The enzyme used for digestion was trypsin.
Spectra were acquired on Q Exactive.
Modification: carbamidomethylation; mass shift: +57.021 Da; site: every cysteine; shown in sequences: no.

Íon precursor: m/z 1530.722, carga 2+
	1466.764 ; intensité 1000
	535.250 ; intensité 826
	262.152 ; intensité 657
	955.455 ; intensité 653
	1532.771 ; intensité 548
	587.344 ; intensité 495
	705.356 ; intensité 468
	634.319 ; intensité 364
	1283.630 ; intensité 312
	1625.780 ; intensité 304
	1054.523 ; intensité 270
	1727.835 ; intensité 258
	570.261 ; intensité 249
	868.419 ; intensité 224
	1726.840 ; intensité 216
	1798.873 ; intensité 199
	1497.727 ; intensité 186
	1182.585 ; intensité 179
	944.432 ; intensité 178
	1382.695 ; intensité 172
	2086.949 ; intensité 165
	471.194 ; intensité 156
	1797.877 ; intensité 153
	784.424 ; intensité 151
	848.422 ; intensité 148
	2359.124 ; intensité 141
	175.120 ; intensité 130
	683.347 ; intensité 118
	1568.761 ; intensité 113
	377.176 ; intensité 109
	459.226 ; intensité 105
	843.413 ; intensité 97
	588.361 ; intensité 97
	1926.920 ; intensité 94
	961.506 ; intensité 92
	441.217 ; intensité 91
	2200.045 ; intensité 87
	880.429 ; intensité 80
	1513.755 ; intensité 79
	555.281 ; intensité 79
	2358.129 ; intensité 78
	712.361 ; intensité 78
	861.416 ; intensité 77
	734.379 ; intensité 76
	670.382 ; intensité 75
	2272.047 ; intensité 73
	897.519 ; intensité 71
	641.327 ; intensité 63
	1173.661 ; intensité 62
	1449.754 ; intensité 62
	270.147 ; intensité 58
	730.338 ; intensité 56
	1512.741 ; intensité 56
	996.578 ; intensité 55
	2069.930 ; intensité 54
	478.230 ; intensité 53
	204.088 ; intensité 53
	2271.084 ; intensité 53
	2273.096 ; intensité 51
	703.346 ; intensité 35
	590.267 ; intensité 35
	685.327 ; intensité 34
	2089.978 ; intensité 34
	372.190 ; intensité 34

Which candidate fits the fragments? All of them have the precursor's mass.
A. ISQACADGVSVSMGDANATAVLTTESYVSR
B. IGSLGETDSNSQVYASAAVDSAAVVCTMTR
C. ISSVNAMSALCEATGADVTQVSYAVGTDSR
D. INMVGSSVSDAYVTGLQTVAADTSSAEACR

Option: C; peptide: ISSVNAMSALCEATGADVTQVSYAVGTDSR.

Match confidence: 99%
Peaks accounted for: [(175.120, "y_1"), (262.152, "y_2"), (377.176, "y_3"), (478.230, "y_4"), (535.250, "y_5"), (634.319, "y_6"), (705.356, "y_7"), (868.419, "y_8"), (955.455, "y_9"), (1054.523, "y_10"), (1182.585, "y_11"), (1283.630, "y_12"), (1382.695, "y_13"), (1497.727, "y_14"), (1568.761, "y_15"), (1625.780, "y_16"), (1726.840, "y_17"), (1797.877, "y_18"), (1926.920, "y_19"), (2086.949, "y_20"), (2200.045, "y_21"), (2271.084, "y_22"), (2358.129, "y_23"), (703.346, "b_7"), (861.416, "b_9"), (2069.930, "y_20-NH3"), (270.147, "b_3-H2O"), (555.281, "b_6-NH3"), (685.327, "b_7-H2O"), (843.413, "b_9-H2O"), (372.190, "int SVNA"), (1727.835, "y_17 isotope"), (1798.873, "y_18 isotope"), (2359.124, "y_23 isotope")]